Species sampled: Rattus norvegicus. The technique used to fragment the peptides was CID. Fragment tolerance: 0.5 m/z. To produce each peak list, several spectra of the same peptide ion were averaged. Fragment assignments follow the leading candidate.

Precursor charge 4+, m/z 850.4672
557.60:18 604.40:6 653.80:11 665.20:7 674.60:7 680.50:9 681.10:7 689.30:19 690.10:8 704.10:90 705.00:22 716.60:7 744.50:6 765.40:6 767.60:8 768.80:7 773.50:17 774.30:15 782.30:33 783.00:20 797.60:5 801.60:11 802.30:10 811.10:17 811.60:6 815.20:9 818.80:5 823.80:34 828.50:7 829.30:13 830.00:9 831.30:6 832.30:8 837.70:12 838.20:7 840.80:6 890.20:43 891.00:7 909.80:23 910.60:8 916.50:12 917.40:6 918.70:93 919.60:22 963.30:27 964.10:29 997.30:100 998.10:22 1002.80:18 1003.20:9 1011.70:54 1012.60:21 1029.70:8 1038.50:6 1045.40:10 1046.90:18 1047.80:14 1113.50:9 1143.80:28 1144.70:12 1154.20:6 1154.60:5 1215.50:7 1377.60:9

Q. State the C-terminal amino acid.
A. That is lysine (K).

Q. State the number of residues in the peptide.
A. It has 31 residues.

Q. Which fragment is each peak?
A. 801.60 y7; 1113.50 y10 +PSQ; 557.60 y10++; 890.20 y16++; 918.70 y17++ +G; 1011.70 y18++ +W; 1154.20 y21++ +DVA; 604.40 b11++; 653.80 b12++ +V; 1377.60 b13 +A; 689.30 b13++; 811.10 b15++ +WG; 997.30 b18++ +SER; 1143.80 b21++ +PPV; 837.70 y15-H2O++; 704.10 y13++ or y6; 782.30 b14++ or y14++

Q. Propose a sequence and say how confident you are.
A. HLLSITTNLVDVAWGSERPPVPSQPIYALPK
P(correct): 0.99

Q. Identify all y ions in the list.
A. y7, y10, y16, y17, y18 and y21.